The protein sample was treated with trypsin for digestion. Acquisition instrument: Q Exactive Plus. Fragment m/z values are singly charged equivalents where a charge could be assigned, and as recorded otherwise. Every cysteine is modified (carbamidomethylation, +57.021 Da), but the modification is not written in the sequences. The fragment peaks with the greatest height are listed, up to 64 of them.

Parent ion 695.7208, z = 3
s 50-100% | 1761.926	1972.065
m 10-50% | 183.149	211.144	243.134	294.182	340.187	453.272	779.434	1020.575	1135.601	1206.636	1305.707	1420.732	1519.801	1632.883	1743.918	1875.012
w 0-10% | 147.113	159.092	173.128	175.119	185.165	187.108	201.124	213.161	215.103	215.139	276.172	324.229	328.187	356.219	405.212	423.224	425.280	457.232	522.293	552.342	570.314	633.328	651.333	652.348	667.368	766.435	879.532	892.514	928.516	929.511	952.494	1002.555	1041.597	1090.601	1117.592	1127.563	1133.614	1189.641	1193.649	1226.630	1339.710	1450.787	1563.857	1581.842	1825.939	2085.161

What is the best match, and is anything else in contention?
IPLELVDVADQLKEVEFK - near certain

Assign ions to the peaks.
1972.07 (y17) | 1761.93 (y15) | 1519.80 (y13) | 1420.73 (y12) | 1875.01 (y16) | 1632.88 (y14) | 183.15 (a2) | 294.18 (y2) | 1206.64 (y10) | 211.14 (b2) | 340.19 (internal-PLE) | 1305.71 (y11) | 779.43 (y6) | 453.27 (b4) | 1135.60 (y9) | 243.13 (internal-LE) | 1743.92 (y15-H2O) | 1020.58 (y8) | 667.37 (internal-PLELVD) | 147.11 (y1) | 2085.16 (prec) | 892.51 (y7) | 215.14 (internal-LE-CO) | 651.33 (y5) | 356.22 (internal-LEL) | 522.29 (y4) | 1002.56 (y8-H2O) | 552.34 (internal-PLELV) | 423.22 (y3) | 405.21 (y3-H2O) | 457.23 (internal-ELVD) | 185.17 (internal-LV-CO) | 328.19 (internal-LVD) | 276.17 (y2-H2O) | 425.28 (a4) | 1563.86 (b14) | 1193.65 (b11) | 215.10 (internal-VD) | 324.23 (b3) | 633.33 (y5-H2O) | 187.11 (internal-VD-CO) | 1117.59 (y9-H2O) | 213.16 (internal-LV)

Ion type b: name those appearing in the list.
b2, b3, b4, b11 and b14.

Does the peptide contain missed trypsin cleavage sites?
1: after K13.

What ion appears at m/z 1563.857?
The ion observed at m/z 1563.857 is b14. It represents the first 14 residues (IPLELVDVADQLKE), charge 1+.

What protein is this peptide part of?
Aspartate--tRNA(Asp/Asn) ligase (aspS, Q51422), residues 291 to 308.